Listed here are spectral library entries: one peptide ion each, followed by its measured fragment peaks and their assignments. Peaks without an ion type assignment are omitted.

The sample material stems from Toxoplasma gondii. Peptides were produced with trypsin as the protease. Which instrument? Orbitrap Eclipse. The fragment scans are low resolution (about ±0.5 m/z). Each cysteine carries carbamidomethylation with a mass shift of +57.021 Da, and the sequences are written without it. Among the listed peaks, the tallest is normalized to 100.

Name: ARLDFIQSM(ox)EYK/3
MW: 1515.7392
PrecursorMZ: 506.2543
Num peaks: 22
120.14 14 immonium F
136.09 9 immonium Y
147.21 5 y1
310.20 9 y2
392.34 9 y6-18^2+
421.30 7 y3-18
439.26 8 y3
456.36 53 b4
457.30 16 b4 M+1
575.48 8 a5
586.29 5 y4
603.42 100 b5
673.37 23 y5
674.35 9 y5 M+1
716.50 24 b6
717.55 8 b6 M+1
783.41 5 y6-18
784.41 18 y6-17
785.44 8 y6-17 M+1
801.48 22 y6
802.45 8 y6 M+1
844.63 4 b7
ID confidence: 0.99

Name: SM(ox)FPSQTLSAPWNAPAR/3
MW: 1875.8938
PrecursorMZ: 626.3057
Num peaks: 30
120.12 7 immonium F
175.17 7 y1
235.05 16 b2
343.23 17 y3
382.29 12 b3
398.32 17 b7^2+
406.48 65 y7^2+
414.32 20 y4
415.34 8 y4 M+1
441.72 7 y8^2+
498.54 7 b9^2+
528.32 41 y5
529.38 13 y5 M+1
548.20 6 b5-18
647.45 6 y12-18^2+
676.32 7 b6-18
694.40 13 b6
695.34 7 b6 M+1
714.44 30 y6
715.44 11 y6 M+1
777.41 20 b7-18
795.48 18 b7
796.46 9 b7 M+1
811.49 100 y7
812.52 58 y7 M+1
822.16 6 y15^2+
882.64 17 y8
969.63 36 y9
970.64 23 y9 M+1
1082.72 8 y10
ID confidence: 0.99

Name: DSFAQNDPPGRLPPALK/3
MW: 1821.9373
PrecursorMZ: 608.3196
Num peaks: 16
120.10 35 immonium F
147.10 8 y1
175.13 17 a2
203.06 6 b2
475.04 9 y9^2+
477.96 20 b9-18^2+
523.55 100 y10^2+
581.11 9 y11^2+
638.08 16 y12^2+
737.59 19 y14^2+
778.65 15 b7
948.67 8 y9
972.72 15 b9
973.70 11 b9 M+1
1045.76 18 y10
1046.72 9 y10 M+1
ID confidence: 0.99

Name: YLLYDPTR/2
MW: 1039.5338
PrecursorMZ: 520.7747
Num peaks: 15
86.12 46 immonium L/I
175.21 11 y1
249.17 100 a2
277.15 37 b2
373.26 78 y3
374.30 12 y3 M+1
390.33 6 b3
488.33 24 y4
489.43 9 y4 M+1
640.43 5 a5
651.42 42 y5
652.35 13 y5 M+1
764.49 81 y6
877.56 16 y7
878.58 8 y7 M+1
ID confidence: 0.99